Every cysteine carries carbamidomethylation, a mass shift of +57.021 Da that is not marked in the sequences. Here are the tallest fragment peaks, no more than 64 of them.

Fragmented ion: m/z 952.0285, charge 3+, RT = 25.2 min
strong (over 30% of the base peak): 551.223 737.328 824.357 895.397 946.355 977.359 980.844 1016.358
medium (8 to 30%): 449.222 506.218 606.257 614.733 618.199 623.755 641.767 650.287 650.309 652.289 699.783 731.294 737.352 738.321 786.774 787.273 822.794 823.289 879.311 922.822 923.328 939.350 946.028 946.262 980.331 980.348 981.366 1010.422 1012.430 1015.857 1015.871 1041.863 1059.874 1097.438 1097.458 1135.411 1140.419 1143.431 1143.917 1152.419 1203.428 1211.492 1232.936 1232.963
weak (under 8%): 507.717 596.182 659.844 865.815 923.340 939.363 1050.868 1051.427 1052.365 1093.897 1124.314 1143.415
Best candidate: RYEPY(+79.97)GMYSDDDANSDASSVCSER (prob. 80%); alternatively RY(+79.97)EPYGMYSDDDANSDASSVCSER (prob. 20%)
The doubt is over which residue is modified.
Organism: Homo sapiens
Neutral mass: 2853.064 Da
Assignments (best match):
551.223 → y4+
650.287 → y5+
737.328 → y6+
824.357 → y7+
895.397 → y8+
1010.422 → y9+
1097.458 → y10+
1211.492 → y11+
606.257 → y11++
641.767 → y12++
939.363 → y17++
1203.428 → y21++
449.222 → b3+
977.359 → b7+
1140.419 → b8+
786.774 → b12++
879.311 → b14++
922.822 → b15++
980.348 → b16++
1015.857 → b17++
1152.419 → b20++
1050.868 → b18-NH3++
1093.897 → b19-H2O++
1143.415 → b20-H2O++
1143.917 → b20-NH3++
946.028 → precursor-H2O+++
946.355 → precursor-NH3+++
787.273 → b12++ isotope
923.328 → b15++ isotope
1016.358 → b17++ isotope

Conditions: This sample is of Homo sapiens origin. Experimental condition: strain: HEK293T; material: cell lysate; extract: TiO2 phosphopeptide enrichment. Peptides were generated by digestion with trypsin.